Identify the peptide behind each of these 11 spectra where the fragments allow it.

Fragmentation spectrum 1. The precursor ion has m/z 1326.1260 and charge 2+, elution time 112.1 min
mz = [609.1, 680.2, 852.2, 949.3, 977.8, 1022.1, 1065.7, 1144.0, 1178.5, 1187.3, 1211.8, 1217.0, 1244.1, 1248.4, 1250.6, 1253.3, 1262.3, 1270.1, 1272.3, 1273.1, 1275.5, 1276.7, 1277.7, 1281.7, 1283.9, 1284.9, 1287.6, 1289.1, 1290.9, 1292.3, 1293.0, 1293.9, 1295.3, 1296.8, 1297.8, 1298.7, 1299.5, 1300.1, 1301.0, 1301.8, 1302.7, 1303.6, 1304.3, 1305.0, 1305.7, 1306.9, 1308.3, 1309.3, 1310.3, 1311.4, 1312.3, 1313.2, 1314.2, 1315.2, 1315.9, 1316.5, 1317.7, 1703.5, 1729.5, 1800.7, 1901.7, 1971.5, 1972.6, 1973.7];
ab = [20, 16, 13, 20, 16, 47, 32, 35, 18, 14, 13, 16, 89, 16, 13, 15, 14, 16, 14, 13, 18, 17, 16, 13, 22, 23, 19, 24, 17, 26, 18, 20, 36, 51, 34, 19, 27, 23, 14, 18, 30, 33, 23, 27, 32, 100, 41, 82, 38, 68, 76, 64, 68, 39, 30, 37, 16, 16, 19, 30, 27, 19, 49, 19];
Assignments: 609.1 [y6], 680.2 [y7 +A], 852.2 [y9 +TA], 1311.4 [y13], 949.3 [b6], 1211.8 [b8 +DF]
Proposed sequence: (+229.16)-LC(+57.02)YVALDFEQEMATAASSSSLE, probability 50%

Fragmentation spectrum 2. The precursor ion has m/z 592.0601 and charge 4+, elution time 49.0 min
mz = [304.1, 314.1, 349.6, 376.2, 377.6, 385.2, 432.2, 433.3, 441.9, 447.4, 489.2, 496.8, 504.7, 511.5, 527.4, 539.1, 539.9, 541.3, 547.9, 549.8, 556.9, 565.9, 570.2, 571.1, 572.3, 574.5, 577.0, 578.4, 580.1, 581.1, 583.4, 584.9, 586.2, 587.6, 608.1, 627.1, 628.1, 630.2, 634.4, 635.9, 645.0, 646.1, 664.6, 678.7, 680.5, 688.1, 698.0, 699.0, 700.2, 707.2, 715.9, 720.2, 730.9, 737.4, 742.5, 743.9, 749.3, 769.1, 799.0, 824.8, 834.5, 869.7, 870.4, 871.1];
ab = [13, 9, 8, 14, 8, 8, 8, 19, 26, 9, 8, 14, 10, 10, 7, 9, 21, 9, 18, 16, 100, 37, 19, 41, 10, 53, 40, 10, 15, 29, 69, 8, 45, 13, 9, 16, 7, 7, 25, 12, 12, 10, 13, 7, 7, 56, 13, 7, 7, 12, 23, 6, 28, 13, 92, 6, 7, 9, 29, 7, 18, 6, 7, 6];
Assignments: 304.1 [y2 +ER], 433.3 [y3 +E], 349.6 [y5^2 +AH(+57.02)], 441.9 [y7^2 +LA], 549.8 [y9^2 +TD], 496.8 [b4^2], 634.4 [b6^2 +FQ], 742.5 [b8^2 +TD], 799.0 [b9^2 +L], 834.5 [b10^2 +A]
Proposed sequence: (+229.16)-K(+229.16)FEEFQTDLAAH(+57.02)EER, probability 90%
Error: -0.1 ppm

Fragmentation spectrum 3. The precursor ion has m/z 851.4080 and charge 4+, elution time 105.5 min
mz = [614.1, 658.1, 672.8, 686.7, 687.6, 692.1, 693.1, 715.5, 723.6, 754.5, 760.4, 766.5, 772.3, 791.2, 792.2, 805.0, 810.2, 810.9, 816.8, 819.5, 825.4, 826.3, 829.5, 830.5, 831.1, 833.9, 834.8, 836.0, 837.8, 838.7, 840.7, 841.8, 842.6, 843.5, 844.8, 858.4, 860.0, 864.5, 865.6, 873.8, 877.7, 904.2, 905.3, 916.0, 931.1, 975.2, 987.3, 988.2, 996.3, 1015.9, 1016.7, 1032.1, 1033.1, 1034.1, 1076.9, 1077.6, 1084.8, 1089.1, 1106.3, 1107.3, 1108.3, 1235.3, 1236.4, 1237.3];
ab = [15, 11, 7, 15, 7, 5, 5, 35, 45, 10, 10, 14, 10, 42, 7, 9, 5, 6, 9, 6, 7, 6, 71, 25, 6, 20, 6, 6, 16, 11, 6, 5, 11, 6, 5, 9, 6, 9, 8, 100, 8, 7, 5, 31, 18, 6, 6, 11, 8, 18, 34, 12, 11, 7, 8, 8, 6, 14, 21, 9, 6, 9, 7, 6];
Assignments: 658.1 [y5], 975.2 [y8 +DSD], 1032.1 [y9 +G], 873.8 [y15^2], 931.1 [y16^2 +D], 987.3 [y17^2 +I], 1015.9 [y18^2 +G], 723.6 [y19^3 +H], 766.5 [y20^3 +E], 692.1 [b3 +(+229.16)-FWE], 791.2 [b4 +V], 904.2 [b5 +I], 1106.3 [b7 +SD], 1235.3 [b8 +E], 686.7 [b9^2 +H], 715.5 [b10^2 +G], 829.5 [b12^2 +ID], 877.7 [b13^2 +P], 1089.1 [b17^2], 916.0 [b22^3], 1076.9 [b26^3], 792.2 [b4 13C], 1107.3 [b7 13C], 1236.4 [b8 13C]
Proposed sequence: (+229.16)-FWEVISDEHGIDPTGTYH(+57.02)GDSDLQLER, probability 70%

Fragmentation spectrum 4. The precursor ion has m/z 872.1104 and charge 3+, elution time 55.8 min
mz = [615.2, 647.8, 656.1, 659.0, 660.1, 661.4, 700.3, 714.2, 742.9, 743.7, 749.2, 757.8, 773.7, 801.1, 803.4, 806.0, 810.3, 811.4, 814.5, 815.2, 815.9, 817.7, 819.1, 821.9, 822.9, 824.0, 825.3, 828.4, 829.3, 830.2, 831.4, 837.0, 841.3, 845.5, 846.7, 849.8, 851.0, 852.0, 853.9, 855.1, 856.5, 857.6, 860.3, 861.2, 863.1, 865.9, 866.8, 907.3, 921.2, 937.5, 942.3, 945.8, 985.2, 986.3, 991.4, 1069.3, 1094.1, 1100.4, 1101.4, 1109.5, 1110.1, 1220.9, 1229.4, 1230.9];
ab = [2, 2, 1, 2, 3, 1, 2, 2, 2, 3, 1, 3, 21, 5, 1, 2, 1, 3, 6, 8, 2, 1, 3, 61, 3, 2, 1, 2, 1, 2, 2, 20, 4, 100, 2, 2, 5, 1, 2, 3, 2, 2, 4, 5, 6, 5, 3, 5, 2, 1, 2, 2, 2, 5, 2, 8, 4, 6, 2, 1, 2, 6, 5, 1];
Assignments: 986.3 [b7], 907.3 [b14^2], 815.2 [b12^2 or y14^2]
Proposed sequence: (+229.16)-NQALNTDNYGH(+57.02)DLASVQALQR, probability 35%

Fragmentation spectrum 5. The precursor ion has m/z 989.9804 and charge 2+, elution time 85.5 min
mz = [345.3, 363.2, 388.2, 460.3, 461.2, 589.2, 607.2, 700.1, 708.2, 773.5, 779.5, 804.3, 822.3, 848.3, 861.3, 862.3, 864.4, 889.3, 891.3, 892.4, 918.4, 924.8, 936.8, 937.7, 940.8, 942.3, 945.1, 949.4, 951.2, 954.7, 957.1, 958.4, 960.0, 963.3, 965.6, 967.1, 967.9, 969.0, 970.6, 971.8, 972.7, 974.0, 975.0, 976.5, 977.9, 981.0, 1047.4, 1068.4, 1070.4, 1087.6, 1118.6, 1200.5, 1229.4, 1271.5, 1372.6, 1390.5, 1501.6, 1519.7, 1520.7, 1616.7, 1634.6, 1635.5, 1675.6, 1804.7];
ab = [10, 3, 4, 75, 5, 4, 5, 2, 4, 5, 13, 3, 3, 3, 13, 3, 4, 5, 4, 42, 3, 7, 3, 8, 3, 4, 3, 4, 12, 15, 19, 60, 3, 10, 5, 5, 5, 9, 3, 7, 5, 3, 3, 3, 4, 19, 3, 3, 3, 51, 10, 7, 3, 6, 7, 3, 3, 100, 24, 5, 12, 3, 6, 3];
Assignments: 804.3 [y7], 861.3 [y8 +G], 1087.6 [y10 +PE], 1200.5 [y11 +I], 1271.5 [y12 +A], 1519.7 [y14 +FT], 1634.6 [y15 +N(+0.98)], 345.3 [b1 +(+229.16)-D], 460.3 [b2 +N(+0.98)], 607.2 [b3 +F], 708.2 [b4 +T], 779.5 [b5 +A], 892.4 [b6 +I], 1118.6 [b8 +PE], 1390.5 [b11 +GTN], 1675.6 [b14 +GVE], 1804.7 [b15 +E], 1070.4 [y10-NH3], 1501.6 [y14-H2O], 1616.7 [y15-H2O], 864.4 [a6], 981.0 [precursor-H2O^2], 461.2 [b2 13C], 862.3 [y8 13C], 1520.7 [y14 13C], 1635.5 [y15 13C]
Proposed sequence: (+229.16)-DN(+0.98)FTAIPEGTNGVEER, probability 99%
Error: -1.0 ppm

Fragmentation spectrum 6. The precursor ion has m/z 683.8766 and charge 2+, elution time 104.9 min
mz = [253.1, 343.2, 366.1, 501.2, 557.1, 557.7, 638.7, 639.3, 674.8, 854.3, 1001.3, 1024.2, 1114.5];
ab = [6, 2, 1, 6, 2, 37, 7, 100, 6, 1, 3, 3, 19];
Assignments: 253.1 [y2 +YA], 366.1 [y3 +L], 1024.2 [y9], 343.2 [b1 +(+229.16)-I], 854.3 [b6], 1001.3 [b7 +F], 1114.5 [b8 +L], 674.8 [precursor-H2O^2]
Proposed sequence: (+229.16)-IPVEADFLYA, probability 90%
Error: +0.2 ppm
Cleavage: one end was not made by the enzyme

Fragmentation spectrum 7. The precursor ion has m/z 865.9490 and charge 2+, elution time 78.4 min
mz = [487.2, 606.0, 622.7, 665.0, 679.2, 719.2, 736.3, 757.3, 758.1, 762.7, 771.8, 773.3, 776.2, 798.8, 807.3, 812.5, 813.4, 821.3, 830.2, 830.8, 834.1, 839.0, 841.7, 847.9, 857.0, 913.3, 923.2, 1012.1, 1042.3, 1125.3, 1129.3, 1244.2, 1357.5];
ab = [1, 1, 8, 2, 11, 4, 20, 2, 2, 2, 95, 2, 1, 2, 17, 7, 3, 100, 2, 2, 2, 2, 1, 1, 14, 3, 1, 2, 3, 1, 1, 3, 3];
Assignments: 719.2 [b4], 776.2 [b5 +G], 913.3 [b6 +H], 1042.3 [b7 +E], 622.7 [b9^2 +SD], 1357.5 [b10 +I], 679.2 [b10^2], 736.3 [b11^2 +N], 771.8 [b12^2 +A], 821.3 [b13^2 +V], 762.7 [b12-H2O^2], 857.0 [precursor-H2O^2]
Proposed sequence: (+229.16)-QTFIGHESDINAVA, probability 99%
Error: -0.2 ppm
Cleavage: one end was not made by the enzyme

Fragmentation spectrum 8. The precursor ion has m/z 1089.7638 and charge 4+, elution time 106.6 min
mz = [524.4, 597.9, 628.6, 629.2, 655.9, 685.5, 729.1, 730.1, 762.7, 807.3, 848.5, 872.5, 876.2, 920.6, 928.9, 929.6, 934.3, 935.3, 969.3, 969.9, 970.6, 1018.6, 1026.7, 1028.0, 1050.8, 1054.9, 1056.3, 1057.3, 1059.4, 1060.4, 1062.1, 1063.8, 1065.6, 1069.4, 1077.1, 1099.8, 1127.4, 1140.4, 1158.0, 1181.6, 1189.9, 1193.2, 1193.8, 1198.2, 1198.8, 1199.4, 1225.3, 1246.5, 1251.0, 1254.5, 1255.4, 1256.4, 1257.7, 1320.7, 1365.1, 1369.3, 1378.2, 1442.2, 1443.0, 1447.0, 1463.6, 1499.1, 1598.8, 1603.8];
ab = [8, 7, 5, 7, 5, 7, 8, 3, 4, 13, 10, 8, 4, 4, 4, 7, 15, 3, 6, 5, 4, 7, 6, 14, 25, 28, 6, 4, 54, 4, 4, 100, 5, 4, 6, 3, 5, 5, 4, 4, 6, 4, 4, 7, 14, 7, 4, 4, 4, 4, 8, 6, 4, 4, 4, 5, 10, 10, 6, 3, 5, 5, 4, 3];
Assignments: 807.3 [b13^2], 872.5 [b14^2 +M], 1050.8 [b17^2 +INE]
Proposed sequence: (+229.16)-SLGQNPTEAELQDMINEVDADGNGTIDFPEFLTM(+57.02)MAR, probability 15% / (+229.16)-SLGQNPTEAELQDMINEVDADGNGTIDFPEFLTMM(+57.02)AR, probability 15%
Positional isomers that this scan does not fully resolve.

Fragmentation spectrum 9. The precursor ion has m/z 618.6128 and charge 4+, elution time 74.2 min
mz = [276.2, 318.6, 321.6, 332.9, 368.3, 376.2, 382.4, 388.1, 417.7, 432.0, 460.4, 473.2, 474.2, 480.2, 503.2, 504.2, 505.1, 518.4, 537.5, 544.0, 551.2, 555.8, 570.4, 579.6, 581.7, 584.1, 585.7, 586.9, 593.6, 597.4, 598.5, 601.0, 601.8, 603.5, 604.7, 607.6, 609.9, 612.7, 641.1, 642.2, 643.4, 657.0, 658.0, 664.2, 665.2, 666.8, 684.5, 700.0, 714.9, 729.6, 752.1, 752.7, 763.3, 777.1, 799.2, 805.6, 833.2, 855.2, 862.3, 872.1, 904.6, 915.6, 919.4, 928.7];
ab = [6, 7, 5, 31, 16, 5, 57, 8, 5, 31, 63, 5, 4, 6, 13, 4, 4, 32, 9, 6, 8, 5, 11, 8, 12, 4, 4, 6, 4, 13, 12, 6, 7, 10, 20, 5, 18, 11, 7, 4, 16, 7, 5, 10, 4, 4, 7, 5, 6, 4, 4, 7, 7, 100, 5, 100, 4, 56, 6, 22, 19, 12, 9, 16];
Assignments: 388.1 [y3 +NVR], 503.2 [y4 +N(+0.98)], 643.4 [y11^2], 700.0 [y12^2 +L], 777.1 [y14^2 +PG], 518.4 [y14^3], 805.6 [y15^2 +G], 855.2 [y16^2 +V], 570.4 [y16^3], 904.6 [y17^2 +V], 603.5 [y17^3], 551.2 [b3 +(+229.16)-LHA], 664.2 [b4 +L], 332.9 [b4^2], 382.4 [b5^2 +V], 432.0 [b6^2 +V], 460.4 [b7^2 +G], 872.1 [b15^2], 928.7 [b16^2 +L], 537.5 [b9^2 or y15^3], 504.2 [y4 13C], 665.2 [b4 13C]
Proposed sequence: (+229.16)-LHALVVGPGLGRDDLLLN(+0.98)NVR, probability 90% / (+229.16)-LHALVVGPGLGRDDLLLNN(+0.98)VR, probability 10%
Positional isomers that this scan does not fully resolve.
Error: -0.1 ppm

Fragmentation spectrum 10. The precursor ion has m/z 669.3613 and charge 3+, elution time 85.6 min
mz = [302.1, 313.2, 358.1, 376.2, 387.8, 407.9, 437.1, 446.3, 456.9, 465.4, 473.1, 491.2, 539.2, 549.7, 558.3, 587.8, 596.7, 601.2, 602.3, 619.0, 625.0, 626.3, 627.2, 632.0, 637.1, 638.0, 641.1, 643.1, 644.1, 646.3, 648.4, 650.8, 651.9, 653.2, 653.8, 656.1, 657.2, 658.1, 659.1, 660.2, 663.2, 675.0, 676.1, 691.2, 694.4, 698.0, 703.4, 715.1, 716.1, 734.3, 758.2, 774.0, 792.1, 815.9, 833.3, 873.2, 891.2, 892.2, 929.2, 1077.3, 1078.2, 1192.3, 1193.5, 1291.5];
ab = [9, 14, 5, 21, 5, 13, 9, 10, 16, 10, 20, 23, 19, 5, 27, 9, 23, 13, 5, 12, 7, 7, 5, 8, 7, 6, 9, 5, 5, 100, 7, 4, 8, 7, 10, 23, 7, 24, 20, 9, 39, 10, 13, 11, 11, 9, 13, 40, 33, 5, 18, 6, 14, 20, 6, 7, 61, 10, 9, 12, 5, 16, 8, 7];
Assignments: no ion series assigned
Proposed sequence: not identified

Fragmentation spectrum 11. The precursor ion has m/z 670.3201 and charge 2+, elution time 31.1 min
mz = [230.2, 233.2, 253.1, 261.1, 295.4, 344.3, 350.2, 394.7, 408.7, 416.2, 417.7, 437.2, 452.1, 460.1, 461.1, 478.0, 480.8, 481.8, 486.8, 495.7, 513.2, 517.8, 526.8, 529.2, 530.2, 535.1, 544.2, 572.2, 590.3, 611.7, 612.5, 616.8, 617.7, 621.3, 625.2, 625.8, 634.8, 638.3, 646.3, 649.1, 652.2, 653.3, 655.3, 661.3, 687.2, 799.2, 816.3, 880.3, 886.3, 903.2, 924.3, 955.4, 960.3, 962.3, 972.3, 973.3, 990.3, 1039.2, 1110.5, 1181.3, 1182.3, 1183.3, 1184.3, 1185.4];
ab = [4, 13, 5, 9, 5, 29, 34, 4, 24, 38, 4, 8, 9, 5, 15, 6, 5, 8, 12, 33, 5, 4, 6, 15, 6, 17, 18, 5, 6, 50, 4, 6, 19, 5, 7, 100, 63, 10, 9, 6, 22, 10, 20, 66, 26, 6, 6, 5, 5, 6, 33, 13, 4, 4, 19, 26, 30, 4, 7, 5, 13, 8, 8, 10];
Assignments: 253.1 [y2 +YA], 350.2 [y3 +P], 437.2 [y4 +S], 924.3 [y8], 1039.2 [y9 +D], 416.2 [b2 +(+229.16)-AD], 572.2 [b3 +R], 687.2 [b4 +D], 816.3 [b5 +E], 408.7 [b5^2], 903.2 [b6 +S], 452.1 [b6^2], 990.3 [b7 +S], 495.7 [b7^2], 625.8 [b9^2 +PY], 799.2 [b5-NH3], 886.3 [b6-NH3], 972.3 [b7-H2O], 973.3 [b7-NH3], 544.2 [a3], 962.3 [a7], 661.3 [precursor-H2O^2]
Proposed sequence: (+229.16)-ADRDESSPYA, probability 99%
Error: +0.1 ppm
Cleavage: one end was not made by the enzyme

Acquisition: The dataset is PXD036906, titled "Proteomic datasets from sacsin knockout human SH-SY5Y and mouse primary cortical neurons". The sample under study is from Mus musculus. Enzymatic digestion was performed using trypsin. Fragmentation method: CID. Fragment m/z values are accurate only to about 0.5.